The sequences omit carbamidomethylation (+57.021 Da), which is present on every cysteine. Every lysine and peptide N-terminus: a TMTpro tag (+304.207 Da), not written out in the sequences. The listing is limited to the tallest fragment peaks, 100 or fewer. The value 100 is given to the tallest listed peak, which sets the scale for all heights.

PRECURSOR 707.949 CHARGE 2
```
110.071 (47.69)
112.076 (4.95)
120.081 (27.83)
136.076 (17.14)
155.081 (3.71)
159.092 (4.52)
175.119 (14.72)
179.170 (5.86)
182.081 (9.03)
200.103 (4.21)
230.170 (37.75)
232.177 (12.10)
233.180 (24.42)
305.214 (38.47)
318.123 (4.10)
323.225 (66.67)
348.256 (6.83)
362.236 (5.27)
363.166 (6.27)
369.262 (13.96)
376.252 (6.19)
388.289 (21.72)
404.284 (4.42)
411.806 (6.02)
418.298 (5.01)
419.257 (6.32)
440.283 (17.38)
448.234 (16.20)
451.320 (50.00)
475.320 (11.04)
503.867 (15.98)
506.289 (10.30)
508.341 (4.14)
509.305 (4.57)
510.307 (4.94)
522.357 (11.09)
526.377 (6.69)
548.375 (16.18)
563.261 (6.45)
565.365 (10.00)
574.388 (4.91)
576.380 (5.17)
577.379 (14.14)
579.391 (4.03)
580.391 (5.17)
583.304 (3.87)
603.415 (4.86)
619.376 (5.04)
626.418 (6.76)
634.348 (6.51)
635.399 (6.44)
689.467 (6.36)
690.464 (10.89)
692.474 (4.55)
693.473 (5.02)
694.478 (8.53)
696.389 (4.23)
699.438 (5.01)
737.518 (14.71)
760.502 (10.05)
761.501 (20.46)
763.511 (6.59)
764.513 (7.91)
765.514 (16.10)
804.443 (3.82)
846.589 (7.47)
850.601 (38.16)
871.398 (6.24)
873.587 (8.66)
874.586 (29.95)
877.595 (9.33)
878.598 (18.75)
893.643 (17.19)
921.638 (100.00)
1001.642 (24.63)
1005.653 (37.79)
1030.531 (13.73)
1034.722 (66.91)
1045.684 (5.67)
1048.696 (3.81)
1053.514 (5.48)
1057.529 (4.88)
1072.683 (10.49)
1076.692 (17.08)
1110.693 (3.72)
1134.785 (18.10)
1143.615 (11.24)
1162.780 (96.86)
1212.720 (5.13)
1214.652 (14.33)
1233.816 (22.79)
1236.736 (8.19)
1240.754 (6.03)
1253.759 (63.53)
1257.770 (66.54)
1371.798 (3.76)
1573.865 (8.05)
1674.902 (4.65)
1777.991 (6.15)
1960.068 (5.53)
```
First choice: KLAIQAY
ID confidence: fairly confident, 95%
Elemental formula: C54[13C]14H113N11[15N]4O16
Calculated mass: 1413.8841 Da
Intensity explained: 29%
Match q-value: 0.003
Protein match: Serine racemase (Srr, Q76EQ0)
Order taken from the database: none
Labelled peaks: [(136.076, "Y immonium"), (182.081, "y1"), (305.214, "whole tag"), (363.166, "y3-H2O"), (699.438, "p-NH3²⁺"), (737.518, "b1"), (850.601, "b2"), (893.643, "a3"), (921.638, "b3"), (1034.722, "b4"), (1134.785, "a5"), (1162.780, "b5"), (1233.816, "b6")]

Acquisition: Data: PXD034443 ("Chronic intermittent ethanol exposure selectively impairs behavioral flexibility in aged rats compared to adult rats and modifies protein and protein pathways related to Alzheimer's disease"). The sample was prepared from Rattus norvegicus. Experimental condition: material: hippocampus; time: aged (70 weeks old at start); tmt mix: ethanol gavage and water gavage rats; fraction: 18. Peptides were generated by digestion with trypsin. What were the spectra measured on? Q Exactive HF.